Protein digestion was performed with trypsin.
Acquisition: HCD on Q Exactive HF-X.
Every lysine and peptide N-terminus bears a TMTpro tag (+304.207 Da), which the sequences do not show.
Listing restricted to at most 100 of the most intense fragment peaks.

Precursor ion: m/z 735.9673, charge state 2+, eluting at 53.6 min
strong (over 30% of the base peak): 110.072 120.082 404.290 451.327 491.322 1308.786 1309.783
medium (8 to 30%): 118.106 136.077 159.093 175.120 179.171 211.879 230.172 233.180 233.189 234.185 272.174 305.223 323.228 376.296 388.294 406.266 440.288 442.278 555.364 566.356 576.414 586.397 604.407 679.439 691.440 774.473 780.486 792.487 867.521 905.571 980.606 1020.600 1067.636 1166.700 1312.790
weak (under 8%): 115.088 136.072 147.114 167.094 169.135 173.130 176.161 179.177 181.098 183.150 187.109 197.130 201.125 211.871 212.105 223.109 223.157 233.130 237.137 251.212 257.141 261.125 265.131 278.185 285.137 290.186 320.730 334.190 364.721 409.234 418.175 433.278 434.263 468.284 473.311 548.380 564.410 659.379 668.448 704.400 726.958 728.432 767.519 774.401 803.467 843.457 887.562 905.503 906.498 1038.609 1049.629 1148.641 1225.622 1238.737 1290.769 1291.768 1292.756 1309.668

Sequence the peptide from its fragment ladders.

The neutral mass calculated from the precursor m/z 735.9673 and charge 2+ is 1469.920 Da.

For the y series, read from the C-terminus and start from water plus a proton (19.018):
y1 451.327: +432.309 = K(+304.21)
y2 566.356: +115.029 = maybe D
y3 679.439: +113.083 = L/I
y4 780.486: +101.047 = T
y5 867.521: +87.035 = S
y6 980.606: +113.085 = L/I
y7 1067.636: +87.030 = S
MH+ - last y ion: 403.29 = V with the terminal +304.21

From the N-terminus, the b series, with one proton (1.007) as its origin:
b1 404.290: +403.283 = V with the terminal +304.21
b2 491.322: +87.032 = S
b3 604.407: +113.085 = L/I
b4 691.440: +87.033 = S
b5 792.487: +101.047 = T
b6 905.571: +113.084 = L/I
b7 1020.600: +115.029 = maybe D
Delta mass, final b ion to full peptide (MH+ minus water): 432.32 = K(+304.21)

These steps get as far as VSLSTL(115.029 Da)K, leaving the gaps open. Leu and Ile weigh the same, so both are written L.

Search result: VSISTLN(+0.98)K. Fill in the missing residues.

N(+0.98) weighs 115.027, for the gap of 115.029.
Calculated mass 1469.895 Da; observed 1469.920 Da.

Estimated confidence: confident
Fragment ions: 376.296 -> a1, 404.290 -> b1, 434.263 -> y5++, 451.327 -> y1, 473.311 -> b2-H2O, 491.322 -> b2, 566.356 -> y2, 576.414 -> a3, 586.397 -> b3-H2O, 604.407 -> b3, 679.439 -> y3, 691.440 -> b4, 726.958 -> p-H2O++, 774.473 -> b5-H2O, 780.486 -> y4, 792.487 -> b5, 867.521 -> y5, 887.562 -> b6-H2O, 905.571 -> b6, 980.606 -> y6, 1020.600 -> b7, 1049.629 -> y7-H2O, 1067.636 -> y7